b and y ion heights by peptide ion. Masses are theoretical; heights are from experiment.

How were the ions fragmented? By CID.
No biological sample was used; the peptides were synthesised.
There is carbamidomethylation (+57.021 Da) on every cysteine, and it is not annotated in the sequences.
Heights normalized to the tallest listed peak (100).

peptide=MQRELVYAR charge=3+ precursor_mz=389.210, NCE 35
123.582,1 y2^2
175.119,4 y1
205.113,8 y3^2
208.607,1 b3^2
246.156,17 y2
254.648,11 y4^2
260.106,8 b2
273.129,5 b4^2
311.190,3 y5^2
329.671,23 b5^2
375.711,2 y6^2
379.205,66 b6^2
409.219,100 y3
416.207,2 b3
453.761,30 y7^2
460.737,5 b7^2
496.255,1 b8^2
508.288,32 y4
517.791,51 y8^2
545.250,9 b4
621.372,2 y5
658.334,18 b5
750.414,1 y6
757.403,6 b6

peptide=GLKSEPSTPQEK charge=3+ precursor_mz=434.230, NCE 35
138.581,1 y2^2
147.113,5 y1
150.108,1 b3^2
171.113,5 b2
193.624,1 b4^2
251.137,32 y4^2
258.145,4 b5^2
276.155,2 y2
299.208,1 b3
301.661,32 y5^2
306.671,14 b6^2
345.177,2 y6^2
350.187,52 b7^2
393.703,23 y7^2
400.711,64 b8^2
404.214,2 y3
449.237,1 b9^2
458.225,1 y8^2
501.267,100 y4
513.267,10 b10^2
515.282,20 b5
565.788,21 y10^2
602.314,46 y5
612.335,1 b6
689.346,5 y6
699.367,13 b7
786.399,1 y7
800.415,13 b8
1025.526,1 b10

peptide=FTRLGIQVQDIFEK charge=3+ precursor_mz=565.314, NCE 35
203.116,2 b3^2
212.116,1 y3^2
249.123,8 b2
259.658,6 b4^2
276.155,22 y2
288.169,22 b5^2
344.711,8 b6^2
390.200,14 y6^2
405.224,5 b3
408.740,51 b7^2
423.224,17 y3
439.735,37 y7^2
458.274,62 b8^2
503.764,31 y8^2
518.309,16 b4
522.303,41 b9^2
536.308,65 y4
560.306,3 y9^2
575.330,13 b5
579.817,15 b10^2
588.817,5 y10^2
636.359,18 b11^2
645.359,26 y11^2
651.335,59 y5
688.414,47 b6
709.893,18 b12^2
723.409,12 y12^2
773.933,25 y13^2
774.414,30 b13^2
779.393,100 y6
816.473,31 b7
878.462,59 y7
915.541,8 b8
1006.520,8 y8
1043.600,4 b9
1158.627,1 b10
1176.626,1 y10

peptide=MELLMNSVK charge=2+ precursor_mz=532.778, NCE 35
224.132,1 y4^2
246.181,3 y2
261.090,38 b2
333.213,5 y3
346.194,1 y6^2
374.174,27 b3
447.256,13 y4
467.257,4 y8^2
487.258,15 b4
578.297,39 y5
618.299,6 b5
691.381,39 y6
732.342,4 b6
804.465,100 y7
819.374,25 b7
918.442,11 b8
933.507,18 y8

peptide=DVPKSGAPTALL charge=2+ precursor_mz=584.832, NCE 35
215.103,3 b2
245.186,3 y2
312.155,1 b3
316.223,1 y3
328.174,1 b7^2
417.271,1 y4
427.224,1 b9^2
429.258,1 y9^2
440.250,2 b4
462.743,15 b10^2
477.785,100 y10^2
514.324,10 y5
519.285,35 b11^2
527.282,2 b5
527.319,2 y11^2
642.382,1 y7
655.341,6 b7
729.414,3 y8
752.394,1 b8
853.441,2 b9
857.509,1 y9
924.479,21 b10
954.562,11 y10
1037.563,2 b11
1053.630,1 y11

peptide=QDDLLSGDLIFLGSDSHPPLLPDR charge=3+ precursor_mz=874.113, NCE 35
244.093,1 b2
290.146,1 y2
355.713,1 y6^2
359.120,4 b3
387.199,4 y3
404.240,6 y7^2
472.204,6 b4
500.283,3 y4
516.285,6 y9^2
573.799,1 y10^2
585.288,6 b5
613.367,2 y5
617.315,4 y11^2
645.826,19 y12^2
672.320,3 b6
702.367,9 y13^2
710.420,5 y6
729.341,2 b7
775.902,40 y14^2
807.472,30 y7
832.444,8 y15^2
844.368,2 b8
907.434,1 b17^2
944.531,2 y8
955.960,1 b18^2
975.010,77 y18^2
1004.487,1 b19^2
1031.563,5 y9
1061.029,1 b20^2
1070.536,3 b10
1075.068,100 y20^2
1117.571,2 b21^2
1146.590,1 y10
1189.124,32 y22^2
1217.605,1 b11
1223.610,2 b23^2
1233.622,1 y11
1290.644,3 y12
1330.689,1 b12
1387.710,1 b13
1403.728,1 y13
1474.742,1 b14
1550.796,1 y14
1589.769,1 b15
1663.880,1 y15
1676.801,1 b16
1813.860,1 b17

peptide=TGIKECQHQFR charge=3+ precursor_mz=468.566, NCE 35
159.076,4 b2
175.119,4 y1
225.627,1 y3^2
265.153,1 b5^2
272.160,4 b3
294.156,13 y4^2
322.187,15 y2
345.168,2 b6^2
358.185,1 y5^2
400.255,3 b4
409.197,2 b7^2
438.201,17 y6^2
450.246,39 y3
477.727,4 b8^2
502.722,14 y7^2
529.298,5 b5
541.756,10 b9^2
566.769,100 y8^2
587.305,24 y4
615.290,7 b10^2
623.311,38 y9^2
651.822,28 y10^2
689.329,4 b6
715.363,3 y5
817.387,7 b7
875.394,3 y6
954.446,1 b8
1004.437,3 y7
1132.532,1 y8

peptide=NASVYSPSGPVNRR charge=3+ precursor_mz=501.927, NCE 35
166.114,1 y2^2
175.119,1 y1
186.087,8 b2
223.135,1 y3^2
272.669,1 y4^2
273.119,2 b3
321.196,1 y5^2
331.220,1 y2
349.706,1 y6^2
372.188,3 b4
393.222,1 y7^2
441.749,3 y8^2
485.265,9 y9^2
535.251,1 b5
566.797,58 y10^2
616.331,23 y11^2
622.283,1 b6
641.384,1 y5
659.847,100 y12^2
665.331,1 b13^2
695.365,2 y13^2
698.406,1 y6
719.336,1 b7
785.438,1 y7
806.368,1 b8

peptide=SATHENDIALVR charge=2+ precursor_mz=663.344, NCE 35
260.124,1 b3
274.187,4 y2
343.713,1 y6^2
378.151,1 b7^2
387.271,8 y3
397.183,8 b4
458.309,15 y4
465.256,1 y8^2
470.212,1 b9^2
526.226,18 b5
533.786,100 y9^2
571.393,42 y5
584.309,72 y10^2
619.828,6 y11^2
640.269,6 b6
686.420,12 y6
755.295,28 b7
800.462,52 y7
868.380,9 b8
929.505,73 y8
939.417,9 b9
1052.501,7 b10
1066.564,13 y9
1151.569,10 b11
1167.612,2 y10
1238.649,1 y11